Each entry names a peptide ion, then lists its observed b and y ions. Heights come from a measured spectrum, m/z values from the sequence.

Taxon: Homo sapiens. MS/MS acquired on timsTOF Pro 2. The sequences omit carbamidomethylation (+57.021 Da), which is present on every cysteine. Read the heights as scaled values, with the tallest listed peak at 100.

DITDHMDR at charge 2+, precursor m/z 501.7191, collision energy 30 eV
[330.166,55] "b3"
[421.186,46] "y3"
[558.245,76] "y4"
[582.252,4] "b5"
[673.272,100] "y5"
[774.320,80] "y6"

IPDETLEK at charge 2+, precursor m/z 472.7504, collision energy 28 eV
[276.155,67] "y2"
[455.214,73] "b4"
[490.287,96] "y4"
[619.330,72] "y5"
[734.357,89] "y6"
[831.409,100] "y7"

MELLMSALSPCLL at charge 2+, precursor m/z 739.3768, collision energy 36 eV
[405.217,41] "y3"
[487.258,50] "b4"
[502.269,100] "y4"
[589.301,38] "y5"
[618.299,36] "b5"
[702.385,37] "y6"
[705.331,33] "b6"
[776.368,30] "b7"
[860.455,34] "y8"
[889.452,39] "b8"
[976.484,38] "b9"

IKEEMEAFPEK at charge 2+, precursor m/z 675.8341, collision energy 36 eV
[276.155,71] "y2"
[371.229,48] "b3"
[373.208,100] "y3"
[520.277,71] "y4"
[591.314,27] "y5"
[720.356,31] "y6"
[760.355,33] "b6"
[831.392,28] "b7"
[851.397,46] "y7"
[978.460,60] "b8"
[980.439,47] "y8"
[1075.513,37] "b9"
[1109.482,36] "y9"

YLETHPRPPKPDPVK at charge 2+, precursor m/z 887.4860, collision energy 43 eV
[343.234,95] "y3"
[406.197,88] "b3"
[507.245,95] "b4"
[741.357,100] "b6"
[1130.668,26] "y10"
[1219.658,61] "b10"

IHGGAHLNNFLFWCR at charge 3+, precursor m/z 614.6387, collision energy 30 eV
[457.733,100] "b9^2"
[521.229,32] "y3"
[531.267,65] "b10^2"
[573.289,36] "b6"
[587.809,71] "b11^2"
[668.297,37] "y4"
[686.373,27] "b7"
[781.381,21] "y5"
[796.383,35] "y13^2"
[928.450,46] "y6"
[1042.493,15] "y7"
[1061.528,40] "b10"
[1156.536,17] "y8"